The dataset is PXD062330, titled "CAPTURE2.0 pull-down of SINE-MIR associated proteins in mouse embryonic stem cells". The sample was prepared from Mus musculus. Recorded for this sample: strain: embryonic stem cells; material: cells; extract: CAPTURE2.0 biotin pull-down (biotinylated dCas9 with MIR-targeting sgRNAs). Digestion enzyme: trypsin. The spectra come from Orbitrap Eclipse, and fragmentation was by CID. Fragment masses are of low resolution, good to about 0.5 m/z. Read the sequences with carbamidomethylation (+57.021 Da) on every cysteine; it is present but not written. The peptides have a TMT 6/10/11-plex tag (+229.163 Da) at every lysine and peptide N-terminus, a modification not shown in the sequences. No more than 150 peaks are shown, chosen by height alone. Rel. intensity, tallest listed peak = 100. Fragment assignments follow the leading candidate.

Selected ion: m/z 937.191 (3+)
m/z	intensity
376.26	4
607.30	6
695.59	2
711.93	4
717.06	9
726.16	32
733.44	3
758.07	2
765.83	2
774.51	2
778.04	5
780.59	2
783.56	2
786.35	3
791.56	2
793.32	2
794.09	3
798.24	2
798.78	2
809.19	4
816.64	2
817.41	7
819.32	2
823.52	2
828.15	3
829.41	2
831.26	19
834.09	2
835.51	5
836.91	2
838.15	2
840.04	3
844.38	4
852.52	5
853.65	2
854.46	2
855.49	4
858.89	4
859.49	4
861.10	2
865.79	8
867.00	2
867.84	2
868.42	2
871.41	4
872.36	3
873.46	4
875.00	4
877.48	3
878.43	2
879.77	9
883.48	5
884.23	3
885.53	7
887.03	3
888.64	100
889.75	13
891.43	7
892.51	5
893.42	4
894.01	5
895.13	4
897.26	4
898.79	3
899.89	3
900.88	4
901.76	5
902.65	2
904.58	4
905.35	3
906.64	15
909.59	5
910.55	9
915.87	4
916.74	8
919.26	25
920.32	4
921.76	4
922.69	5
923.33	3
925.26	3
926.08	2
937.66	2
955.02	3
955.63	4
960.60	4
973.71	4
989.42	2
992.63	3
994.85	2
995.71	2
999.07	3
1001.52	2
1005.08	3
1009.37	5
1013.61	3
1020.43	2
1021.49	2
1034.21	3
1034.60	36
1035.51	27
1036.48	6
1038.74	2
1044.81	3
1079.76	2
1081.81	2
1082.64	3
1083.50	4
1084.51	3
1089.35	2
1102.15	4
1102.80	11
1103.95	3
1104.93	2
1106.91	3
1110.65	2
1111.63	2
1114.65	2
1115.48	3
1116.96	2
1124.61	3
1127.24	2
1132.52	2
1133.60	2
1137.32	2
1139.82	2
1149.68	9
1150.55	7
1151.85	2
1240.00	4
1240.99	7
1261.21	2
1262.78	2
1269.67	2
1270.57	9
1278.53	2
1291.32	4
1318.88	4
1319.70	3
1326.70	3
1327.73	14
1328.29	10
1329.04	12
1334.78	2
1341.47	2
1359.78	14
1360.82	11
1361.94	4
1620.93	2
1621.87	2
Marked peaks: y7 (906.64); y9 (1034.60); y10 (1149.68); y11 (1262.78); y12 (1359.78); y14++ (909.59); y18++ (1102.15); b3 (607.30); b6 (891.43); b7 (992.63); b9++ (726.16); b11++ (831.26); b12++ (888.64); b6-H2O (873.46); b9-H2O++ (717.06); b12-H2O++ (879.77); y9 isotope (1035.51); y10 isotope (1150.55); y12 isotope (1360.82)
Proposed peptide: TFEGNLTTKPIN(deam)GAIFIFNPR [99%]
Formula: C125[13C]8H207N29[15N]2O35
Intensity explained: 40%
Backbone bonds with an ion: 8 of 20
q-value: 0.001
Source protein: Pre-mRNA-processing-splicing factor 8 (Prpf8, Q99PV0)
Neutral mass: 2808.551 Da